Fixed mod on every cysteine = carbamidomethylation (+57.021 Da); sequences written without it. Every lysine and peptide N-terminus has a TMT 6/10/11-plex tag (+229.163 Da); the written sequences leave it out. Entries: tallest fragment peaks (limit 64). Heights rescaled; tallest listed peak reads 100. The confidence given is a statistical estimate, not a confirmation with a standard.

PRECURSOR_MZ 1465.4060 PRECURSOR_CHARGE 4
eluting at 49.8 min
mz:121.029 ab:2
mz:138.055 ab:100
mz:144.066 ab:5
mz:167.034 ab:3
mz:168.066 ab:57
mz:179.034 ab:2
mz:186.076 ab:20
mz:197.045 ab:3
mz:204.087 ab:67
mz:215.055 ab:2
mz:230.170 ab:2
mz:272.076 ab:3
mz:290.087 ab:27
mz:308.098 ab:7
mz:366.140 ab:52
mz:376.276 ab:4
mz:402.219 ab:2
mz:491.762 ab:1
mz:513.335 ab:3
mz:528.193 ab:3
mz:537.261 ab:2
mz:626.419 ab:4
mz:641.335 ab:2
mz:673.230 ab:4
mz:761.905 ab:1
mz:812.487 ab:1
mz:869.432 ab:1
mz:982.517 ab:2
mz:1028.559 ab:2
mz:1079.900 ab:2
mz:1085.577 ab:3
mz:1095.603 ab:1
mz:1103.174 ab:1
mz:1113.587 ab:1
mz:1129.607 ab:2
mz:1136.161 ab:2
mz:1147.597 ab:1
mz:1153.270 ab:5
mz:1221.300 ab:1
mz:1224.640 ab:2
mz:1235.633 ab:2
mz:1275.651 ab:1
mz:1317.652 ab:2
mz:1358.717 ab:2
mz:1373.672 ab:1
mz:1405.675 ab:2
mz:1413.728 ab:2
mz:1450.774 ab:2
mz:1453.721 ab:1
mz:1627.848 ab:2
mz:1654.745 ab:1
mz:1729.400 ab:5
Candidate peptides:
- GDTHTQILEGLQFN[Glycan:HexNAc5Hex6NeuGc2]LTQTSEADIHK isolated at M+2	very likely, 90%
PTMs: an N-glycan of composition HexNAc5Hex6NeuGc2 on N14
Calculated mass: 5855.5929 Da
Intensity explained: 90%
Bonds covered: 14 of 24
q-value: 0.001
Observed mass: 5857.595 Da (M+2 peak)
Residues whose order the peaks leave open: G1-D2, T3-Q6, L11-Q12, F13-L15, T16-Q17, S19-E20, A21-D22
Annotation: y1 376.276; y2 513.335; y3 626.419; y5 812.487; y7 1028.559; y8 1129.607; y10 1358.717; b2 402.219; b6 869.432; b7 982.517; b7++ 491.762; b8 1095.603; b9 1224.640; b10++ 641.335; b12++ 761.905; HexNAc fragment oxonium 138.055; HexNAc fragment oxonium 144.066; HexNAc-2H2O oxonium 168.066; HexNAc-H2O oxonium 186.076; HexNAc oxonium 204.087; NeuGc-H2O oxonium 290.087; NeuGc oxonium 308.098; HexHexNAc oxonium 366.140; Hex2HexNAc oxonium 528.193; Y0+++ 1085.577; Y1+++ 1153.270; Y0++ 1627.848; Y1++ 1729.400; whole tag 230.170

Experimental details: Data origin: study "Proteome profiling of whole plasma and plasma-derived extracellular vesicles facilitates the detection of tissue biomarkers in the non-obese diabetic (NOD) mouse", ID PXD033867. The sample under study is from Mus musculus. Plasma from pre-diabetic NOD mice (a type 1 diabetes model) was profiled as whole depleted plasma and as plasma-derived extracellular vesicle fractions. The aim was to test whether parallel analysis increases proteome depth and helps find tissue-enriched proteins. Sample details: strain: NOD; fraction: HiRIEF fraction 02. The protease here was trypsin. Fragmentation was carried out by HCD, with Q Exactive HF as the instrument.